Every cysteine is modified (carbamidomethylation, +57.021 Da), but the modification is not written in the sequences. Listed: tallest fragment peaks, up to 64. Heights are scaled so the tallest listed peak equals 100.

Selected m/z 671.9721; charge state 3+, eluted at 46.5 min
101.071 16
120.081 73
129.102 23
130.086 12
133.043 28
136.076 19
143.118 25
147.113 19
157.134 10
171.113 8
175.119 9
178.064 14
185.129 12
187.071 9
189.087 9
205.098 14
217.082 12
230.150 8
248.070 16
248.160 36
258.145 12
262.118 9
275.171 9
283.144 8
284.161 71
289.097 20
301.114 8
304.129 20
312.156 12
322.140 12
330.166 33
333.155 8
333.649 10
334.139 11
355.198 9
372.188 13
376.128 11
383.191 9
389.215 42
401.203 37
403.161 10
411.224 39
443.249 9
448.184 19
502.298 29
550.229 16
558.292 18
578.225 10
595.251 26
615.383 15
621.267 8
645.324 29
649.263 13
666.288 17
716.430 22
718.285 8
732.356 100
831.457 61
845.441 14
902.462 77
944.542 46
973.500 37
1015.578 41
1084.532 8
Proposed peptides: {"FGENFASCQAGISSFYTK": 0.99}
PTMs: only the fixed ones | Theoretical neutral mass: 2012.8938 Da | Share of listed intensity explained: 59% | Bond coverage: 14 of 17 | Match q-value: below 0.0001 | Precursor neutral mass: 2012.894 Da | Stretches of unproven order: F1-G2, S7-Q9
Peak assignments: 101.07 is imm. Q | 120.08 is imm. F | 129.10 is y_1-H2O | 130.09 is y_1-NH3 | 133.04 is imm. C(cam) | 136.08 is imm. Y | 143.12 is int. GI-CO | 147.11 is y_1 | 171.11 is int. GI | 187.07 is int. GE | 205.10 is b_2 | 230.15 is y_2-H2O | 248.07 is int. SC | 248.16 is y_2 | 258.15 is int. GIS | 262.12 is int. NF | 289.10 is int. CQ | 301.11 is int. GEN | 304.13 is int. SSF-H2O | 322.14 is int. SSF | 333.16 is int. NFA | 334.14 is b_3 | 376.13 is int. SCQ | 411.22 is y_3 | 448.18 is b_4 | 558.29 is y_4 | 578.23 is b_5-NH3 | 595.25 is b_5 | 645.32 is y_5 | 649.26 is b_6-NH3 | 666.29 is b_6 | 732.36 is y_6 | 845.44 is y_7 | 902.46 is y_8 | 973.50 is y_9 | 1084.53 is y_10-NH3

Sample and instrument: Sample details: material: SDS-PAGE gel band of immunoprecipitate; treatment: immunoprecipitation with monoclonal antibody; extract: antibody pull-down, in-gel digest. Peptides were produced with trypsin as the protease. The data were collected using HCD fragmentation.